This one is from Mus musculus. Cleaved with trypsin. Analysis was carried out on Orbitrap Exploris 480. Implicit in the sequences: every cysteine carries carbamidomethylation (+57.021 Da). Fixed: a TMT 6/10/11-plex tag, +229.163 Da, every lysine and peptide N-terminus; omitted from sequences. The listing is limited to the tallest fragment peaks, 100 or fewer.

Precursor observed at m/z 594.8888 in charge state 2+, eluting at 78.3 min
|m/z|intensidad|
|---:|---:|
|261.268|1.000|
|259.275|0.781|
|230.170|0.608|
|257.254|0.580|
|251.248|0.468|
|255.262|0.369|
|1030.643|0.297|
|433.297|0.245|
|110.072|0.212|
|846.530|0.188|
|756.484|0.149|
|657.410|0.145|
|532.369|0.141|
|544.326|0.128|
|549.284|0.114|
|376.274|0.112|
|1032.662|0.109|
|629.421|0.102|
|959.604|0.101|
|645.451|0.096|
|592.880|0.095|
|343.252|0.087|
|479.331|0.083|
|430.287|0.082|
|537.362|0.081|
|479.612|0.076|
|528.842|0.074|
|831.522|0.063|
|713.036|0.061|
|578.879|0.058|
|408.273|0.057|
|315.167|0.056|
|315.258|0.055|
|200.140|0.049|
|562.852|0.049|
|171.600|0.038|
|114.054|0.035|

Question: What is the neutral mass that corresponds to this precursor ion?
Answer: Neutral mass = 2 × (m/z − 1.00728) = 1187.763 Da.

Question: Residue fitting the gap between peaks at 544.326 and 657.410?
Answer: A difference of 113.084 is observed; it matches leucine or isoleucine (L/I), residue mass 113.084.

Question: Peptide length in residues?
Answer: Its length is 7 residues.

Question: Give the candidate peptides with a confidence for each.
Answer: LSNLVGK
Certainty: 99%

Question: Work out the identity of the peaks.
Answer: tag ion at 230.170, int. SNL at 315.167, a1 at 315.258, b1 at 343.252, y1 at 376.274, b2 at 430.287, y2 at 433.297, y3 at 532.369, b3 at 544.326, a4 at 629.421, y4 at 645.451, b4 at 657.410, b5 at 756.484, y6 at 846.530

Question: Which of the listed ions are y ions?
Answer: y1, y2, y3, y4 and y6.